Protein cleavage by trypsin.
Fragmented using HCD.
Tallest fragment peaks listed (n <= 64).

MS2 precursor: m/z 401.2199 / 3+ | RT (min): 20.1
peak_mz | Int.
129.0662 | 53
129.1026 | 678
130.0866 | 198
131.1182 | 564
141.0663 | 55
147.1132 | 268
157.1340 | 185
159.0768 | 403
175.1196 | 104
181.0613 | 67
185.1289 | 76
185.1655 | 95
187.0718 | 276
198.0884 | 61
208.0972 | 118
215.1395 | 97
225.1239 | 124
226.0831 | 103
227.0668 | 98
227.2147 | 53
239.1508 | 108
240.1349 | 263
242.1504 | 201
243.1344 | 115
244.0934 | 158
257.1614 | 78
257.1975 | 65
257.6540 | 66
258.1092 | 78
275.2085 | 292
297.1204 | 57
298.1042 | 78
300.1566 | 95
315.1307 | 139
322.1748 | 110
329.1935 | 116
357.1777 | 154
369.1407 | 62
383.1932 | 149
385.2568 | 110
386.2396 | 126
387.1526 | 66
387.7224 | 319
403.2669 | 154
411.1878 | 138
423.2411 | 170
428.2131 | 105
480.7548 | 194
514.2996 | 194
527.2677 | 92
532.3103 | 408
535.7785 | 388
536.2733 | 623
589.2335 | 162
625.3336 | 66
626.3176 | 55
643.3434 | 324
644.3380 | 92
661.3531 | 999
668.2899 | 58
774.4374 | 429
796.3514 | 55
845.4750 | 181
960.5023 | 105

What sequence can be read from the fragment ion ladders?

The precursor at m/z 401.2199 with charge 3+ has a neutral mass of 1200.638 Da.

With water plus a proton (19.018) as the starting point, the y ladder from the C-terminus reads:
y1 147.1132: +128.0954 = K
y2 275.2085: +128.0953 = K
y3 403.2669: +128.0584 = Q
y4 532.3103: +129.0434 = E
y5 661.3531: +129.0428 = E
y6 774.4374: +113.0843 = L/I
y7 845.4750: +71.0376 = A
y8 960.5023: +115.0273 = D
From the last y ion up to MH+: 241.14 = tentatively L/I + Q, order unknown

b ions read from the N-terminal end; the starting point is a proton (1.007):
b2 242.1504: +241.1431 = tentatively L/I + Q, order unknown
b3 357.1777: +115.0273 = D
b4 428.2131: +71.0354 = A

So far the sequence reads <gap 241.1431>DALEEQKK, with masses in place of the unread parts. L is written for L/I.

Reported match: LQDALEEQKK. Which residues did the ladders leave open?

241.1431 Da is LQ, whose residues add up to 241.143.
Total: 1200.635 Da calculated, 1200.638 Da from the precursor.

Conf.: very strong, 99%
Peak annotations:
147.11  y1+
275.21  y2+
403.27  y3+
532.31  y4+
661.35  y5+
774.44  y6+
387.72  y6++
845.48  y7+
423.24  y7++
960.50  y8+
480.75  y8++
242.15  b2+
357.18  b3+
428.21  b4+
129.10  y1-H2O+
130.09  y1-NH3+
257.20  y2-H2O+
385.26  y3-H2O+
386.24  y3-NH3+
514.30  y4-H2O+
257.65  y4-H2O++
643.34  y5-H2O+
322.17  y5-H2O++
535.78  y9-H2O++
536.27  y9-NH3++
225.12  b2-NH3+
411.19  b4-NH3+
157.13  int. AL-CO
159.08  int. DA-CO
185.13  int. AL
187.07  int. DA
215.14  int. LE-CO
243.13  int. LE
244.09  int. QD
257.16  int. QK
258.11  int. EQ
300.16  int. DAL
315.13  int. QDA
369.14  int. EEQ-H2O
387.15  int. EEQ